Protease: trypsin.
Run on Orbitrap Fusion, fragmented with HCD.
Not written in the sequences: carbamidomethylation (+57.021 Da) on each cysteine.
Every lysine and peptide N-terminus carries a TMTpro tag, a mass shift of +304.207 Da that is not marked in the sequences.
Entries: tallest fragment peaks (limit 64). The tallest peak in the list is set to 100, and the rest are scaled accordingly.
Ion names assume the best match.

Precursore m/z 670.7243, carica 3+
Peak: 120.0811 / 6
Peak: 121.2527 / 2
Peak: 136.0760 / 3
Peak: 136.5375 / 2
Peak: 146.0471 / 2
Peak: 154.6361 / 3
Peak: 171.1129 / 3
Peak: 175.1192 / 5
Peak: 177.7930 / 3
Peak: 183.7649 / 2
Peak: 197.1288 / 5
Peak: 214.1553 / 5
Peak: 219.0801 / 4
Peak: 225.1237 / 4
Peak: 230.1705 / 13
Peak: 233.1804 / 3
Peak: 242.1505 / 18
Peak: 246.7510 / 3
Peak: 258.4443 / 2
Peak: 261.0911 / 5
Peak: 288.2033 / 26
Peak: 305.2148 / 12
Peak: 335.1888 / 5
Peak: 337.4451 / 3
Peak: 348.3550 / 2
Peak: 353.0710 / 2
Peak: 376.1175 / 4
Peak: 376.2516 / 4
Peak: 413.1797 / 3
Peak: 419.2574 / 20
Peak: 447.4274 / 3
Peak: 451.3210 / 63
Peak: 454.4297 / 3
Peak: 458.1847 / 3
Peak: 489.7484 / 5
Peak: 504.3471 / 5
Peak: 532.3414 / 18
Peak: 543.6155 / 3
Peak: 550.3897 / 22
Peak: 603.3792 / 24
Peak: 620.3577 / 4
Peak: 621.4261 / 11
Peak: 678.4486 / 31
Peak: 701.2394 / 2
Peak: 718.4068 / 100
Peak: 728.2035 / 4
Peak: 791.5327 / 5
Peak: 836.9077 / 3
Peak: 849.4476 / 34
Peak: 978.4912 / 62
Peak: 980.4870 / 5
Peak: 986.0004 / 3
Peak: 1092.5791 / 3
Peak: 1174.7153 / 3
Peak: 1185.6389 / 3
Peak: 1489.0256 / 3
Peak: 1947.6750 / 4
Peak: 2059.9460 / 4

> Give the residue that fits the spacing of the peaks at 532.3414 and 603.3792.
Delta = 71.0378; match: alanine (A) (residue mass 71.0371).

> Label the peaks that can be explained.
internal LG at 171.1129; internal IQ-28 at 214.1553; internal IQ at 242.1505; internal ME at 261.0911; cleaved tag at 305.2148; internal DME at 376.1175; b1 at 419.2574; y1 at 451.3210; a2 at 504.3471; b2 at 532.3414; y2 at 550.3897; b3 at 603.3792; y3 at 621.4261; y4 at 678.4486; b4 at 718.4068; y5 at 791.5327; b5 at 849.4476; b6 at 978.4912

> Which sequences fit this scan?
* NLADMEIQLGAVK: 99%

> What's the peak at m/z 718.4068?
m/z 718.4068 = b4; the first 4 residues (NLAD), charge 1+.

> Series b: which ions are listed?
b1, b2, b3, b4, b5 and b6.

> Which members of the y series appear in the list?
y1, y2, y3, y4 and y5.